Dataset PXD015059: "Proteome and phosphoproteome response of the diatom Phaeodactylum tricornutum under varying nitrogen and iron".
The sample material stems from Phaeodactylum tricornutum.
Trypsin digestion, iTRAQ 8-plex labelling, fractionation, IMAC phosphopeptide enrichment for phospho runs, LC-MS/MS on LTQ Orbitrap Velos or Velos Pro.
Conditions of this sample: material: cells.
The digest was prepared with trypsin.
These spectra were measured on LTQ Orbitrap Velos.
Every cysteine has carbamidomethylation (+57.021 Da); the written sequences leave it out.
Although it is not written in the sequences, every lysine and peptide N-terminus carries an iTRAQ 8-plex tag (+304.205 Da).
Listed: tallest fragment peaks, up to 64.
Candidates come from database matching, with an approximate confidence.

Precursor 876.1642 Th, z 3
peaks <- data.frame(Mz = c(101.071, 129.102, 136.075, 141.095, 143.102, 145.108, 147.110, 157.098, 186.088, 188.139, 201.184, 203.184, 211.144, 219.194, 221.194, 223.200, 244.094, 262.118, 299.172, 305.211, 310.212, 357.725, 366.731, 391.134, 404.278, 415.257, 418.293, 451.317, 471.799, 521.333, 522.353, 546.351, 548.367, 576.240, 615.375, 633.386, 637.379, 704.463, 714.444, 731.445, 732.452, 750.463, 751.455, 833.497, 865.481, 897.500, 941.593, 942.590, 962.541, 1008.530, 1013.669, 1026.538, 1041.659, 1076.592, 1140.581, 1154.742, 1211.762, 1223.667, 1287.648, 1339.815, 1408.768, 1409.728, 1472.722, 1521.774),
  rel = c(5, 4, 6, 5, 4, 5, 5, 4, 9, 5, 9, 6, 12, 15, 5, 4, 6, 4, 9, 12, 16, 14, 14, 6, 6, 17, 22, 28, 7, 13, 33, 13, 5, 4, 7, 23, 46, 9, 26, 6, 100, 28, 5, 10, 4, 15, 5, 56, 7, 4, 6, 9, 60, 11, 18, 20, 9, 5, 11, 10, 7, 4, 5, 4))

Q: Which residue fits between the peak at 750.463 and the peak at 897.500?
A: They sit 147.037 apart, and that matches methionine (M) with oxidation (residue mass 147.035).

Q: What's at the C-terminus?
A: Residue: lysine (K).

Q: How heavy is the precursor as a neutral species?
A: The calculation (m/z − 1.00728) × 3 returns 2625.471 Da.

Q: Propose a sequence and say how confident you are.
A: IQSVPLVIGQFNEM[Oxidation]IDAK
Estimated confidence: high, 99%
Also possible: none

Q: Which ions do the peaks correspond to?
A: 451.317 = y1, 522.353 = y2, 637.379 = y3, 750.463 = y4, 897.500 = y5, 1026.538 = y6, 1140.581 = y7, 1287.648 = y8, 1472.722 = y10, 418.293 = b1, 546.351 = b2, 633.386 = b3, 732.452 = b4, 942.590 = b6, 1041.659 = b7, 1154.742 = b8, 1211.762 = b9, 1339.815 = b10, 366.731 = y4-H2O 2+, 833.497 = y5-CH4SO, 962.541 = y6-CH4SO, 1008.530 = y6-H2O, 615.375 = b3-H2O, 714.444 = b4-H2O, 186.088 = int GQ, 211.144 = int PL, 244.094 = int NE, 262.118 = int FN, 299.172 = int IGQ, 310.212 = int VPL, 101.071 = imm Q, 305.211 = intact tag